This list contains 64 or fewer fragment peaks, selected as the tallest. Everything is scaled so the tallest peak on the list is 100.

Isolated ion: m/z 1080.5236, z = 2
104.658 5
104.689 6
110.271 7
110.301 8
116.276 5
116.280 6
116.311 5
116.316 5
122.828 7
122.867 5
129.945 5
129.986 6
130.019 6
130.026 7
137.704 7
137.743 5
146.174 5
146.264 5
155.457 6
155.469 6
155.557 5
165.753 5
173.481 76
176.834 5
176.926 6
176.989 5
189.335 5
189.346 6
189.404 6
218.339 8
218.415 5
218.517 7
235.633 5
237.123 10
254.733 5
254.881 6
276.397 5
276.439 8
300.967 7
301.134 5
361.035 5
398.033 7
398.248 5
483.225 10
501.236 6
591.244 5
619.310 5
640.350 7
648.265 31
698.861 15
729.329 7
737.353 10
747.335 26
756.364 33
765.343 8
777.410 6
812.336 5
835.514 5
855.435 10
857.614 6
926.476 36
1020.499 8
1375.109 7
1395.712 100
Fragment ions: 237.123 -> a2; 591.244 -> b6-H2O; 619.310 -> y6; 640.350 -> int PC[Carbamidomethyl]LVAV; 648.265 -> b7-H2O; 737.353 -> a8; 747.335 -> b8-H2O; 756.364 -> y7; 765.343 -> b8; 855.435 -> y8; 926.476 -> y9; 1395.712 -> y13
Likeliest peptide: TYTEGGGVPC[Carbamidomethyl]LVAVHQDATGK (90%)
PTMs: carbamidomethylation on C10
Chemical formula: C92H146N26O32S
Share of listed intensity explained: 42%
Bond coverage: 5 of 20
Precursor neutral mass: 2159.033 Da

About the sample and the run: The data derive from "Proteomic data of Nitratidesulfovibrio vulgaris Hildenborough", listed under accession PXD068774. The sample analysed here came from Nitratidesulfovibrio vulgaris str. Hildenborough. Cell pellets freeze-thaw lysed, deoxycholate, DTT/IAA, in-solution trypsin digestion, BSA spike, C18 ziptip desalting; nanoLC C18 120-min gradient, Orbitrap Fusion positive mode, CID MS2 in ion trap, label-free. Sample conditions: strain: Hildenborough DSM 644; material: whole cell pellet; treatment: no sulfamethoxazole; dose: 0 µM; medium: hydrogen, acetate, sulfate; time: day 31, late stationary phase; extract: tryptic digest of crude extract. Enzymatic digestion was performed using trypsin. The fragmentation method was HCD, and the measurements were made on Orbitrap Fusion.